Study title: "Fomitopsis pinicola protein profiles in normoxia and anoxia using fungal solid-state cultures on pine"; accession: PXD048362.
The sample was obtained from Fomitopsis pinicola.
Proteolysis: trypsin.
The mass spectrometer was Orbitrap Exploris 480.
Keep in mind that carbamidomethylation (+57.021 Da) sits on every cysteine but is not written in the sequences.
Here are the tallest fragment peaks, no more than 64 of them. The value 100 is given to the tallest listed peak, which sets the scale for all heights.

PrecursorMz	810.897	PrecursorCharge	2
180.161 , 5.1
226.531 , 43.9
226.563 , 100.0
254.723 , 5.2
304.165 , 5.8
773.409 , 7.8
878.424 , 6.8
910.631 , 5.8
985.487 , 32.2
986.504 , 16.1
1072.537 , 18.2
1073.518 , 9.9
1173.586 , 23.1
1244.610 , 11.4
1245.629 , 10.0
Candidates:
  AGTFATSPDIEVQER (confidence 0.90)
Modified residues: none
Formula: C69H109N19O26
Calculated mass: 1619.7791 Da
Bonds covered: 6 of 14
Protein match: AP-3 complex subunit delta (FOMPIDRAFT_1022378, S8FYU2)
Residues: 579-593
Measured neutral mass: 1619.779 Da
Order not fixed by the main ion series: A1-F4, P8-D9, I10-Q13, E14-R15
Assigned peaks:
ion	m/z
y8	985.487
y10	1173.586
y9	1072.537
y11	1244.610
y6	773.409
y2	304.165